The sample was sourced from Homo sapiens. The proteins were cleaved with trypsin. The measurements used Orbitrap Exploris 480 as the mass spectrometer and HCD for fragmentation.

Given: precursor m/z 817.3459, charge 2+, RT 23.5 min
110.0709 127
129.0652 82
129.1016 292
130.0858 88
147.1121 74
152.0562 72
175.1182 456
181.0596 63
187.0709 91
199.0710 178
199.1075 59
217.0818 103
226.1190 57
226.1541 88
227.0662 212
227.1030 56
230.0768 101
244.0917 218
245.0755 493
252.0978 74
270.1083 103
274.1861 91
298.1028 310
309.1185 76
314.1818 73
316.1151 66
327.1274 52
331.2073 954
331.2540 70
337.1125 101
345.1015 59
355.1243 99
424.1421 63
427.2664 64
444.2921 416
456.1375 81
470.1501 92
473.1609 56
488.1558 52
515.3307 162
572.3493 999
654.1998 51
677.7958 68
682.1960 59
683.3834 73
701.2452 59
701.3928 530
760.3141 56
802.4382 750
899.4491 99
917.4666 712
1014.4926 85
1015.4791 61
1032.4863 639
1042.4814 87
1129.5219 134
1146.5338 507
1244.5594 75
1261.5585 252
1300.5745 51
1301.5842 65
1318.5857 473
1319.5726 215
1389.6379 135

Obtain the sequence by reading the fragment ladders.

Taking the precursor at m/z 817.3459 with its charge of 2+, we get a neutral mass of 1632.677 Da.

For the y series, read from the C-terminus and start from water plus a proton (19.018):
y1 175.1182: +156.1004 = R
y2 274.1861: +99.0679 = V
y3 331.2073: +57.0212 = G
y4 444.2921: +113.0848 = L/I
y5 515.3307: +71.0386 = A
y6 572.3493: +57.0186 = G
y7 701.3928: +129.0435 = E
y8 802.4382: +101.0454 = T
y9 917.4666: +115.0284 = D
y10 1032.4863: +115.0197 = D
y11 1146.5338: +114.0475 = N
y12 1261.5585: +115.0247 = D
y13 1318.5857: +57.0272 = G
MH+ exceeds the last y ion by 315.10, corresponding to a gap (residues unknown)

b-ion series, N-terminus onward, starting at 1.007 (a proton):
b2 245.0755: +244.0682 = a gap that may be D + E, or M(+15.99) + P (this step gives no order)
b3 316.1151: +71.0396 = A
b5 488.1558: +172.0407 = a gap that may be D + G (this step gives no order)

Partial sequence: <gap 244.0682>AGDNDDTEGALGVR. L = Leu or Ile.

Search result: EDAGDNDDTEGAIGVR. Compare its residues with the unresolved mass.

244.0682: ED, 244.070 by calculation
The whole peptide comes to 1632.686 Da, against 1632.677 measured.

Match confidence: very high, 99%
Ion assignments: 129.0652 (internal AG) | 175.1182 (y_1) | 187.0709 (internal DA) | 217.0818 (a_2) | 227.0662 (b_2-H2O) | 230.0768 (internal DN) | 244.0917 (internal DAG) | 245.0755 (b_2) | 274.1861 (y_2) | 298.1028 (b_3-H2O) | 314.1818 (y_3-NH3) | 316.1151 (b_3) | 331.2073 (y_3) | 345.1015 (internal DND) | 355.1243 (b_4-H2O) | 427.2664 (y_4-NH3) | 444.2921 (y_4) | 470.1501 (b_5-H2O) | 488.1558 (b_5) | 515.3307 (y_5) | 572.3493 (y_6) | 683.3834 (y_7-H2O) | 701.3928 (y_7) | 802.4382 (y_8) | 899.4491 (y_9-H2O) | 917.4666 (y_9) | 1014.4926 (y_10-H2O) | 1032.4863 (y_10) | 1146.5338 (y_11) | 1261.5585 (y_12) | 1300.5745 (y_13-H2O) | 1301.5842 (y_13-H2O iso1) | 1318.5857 (y_13)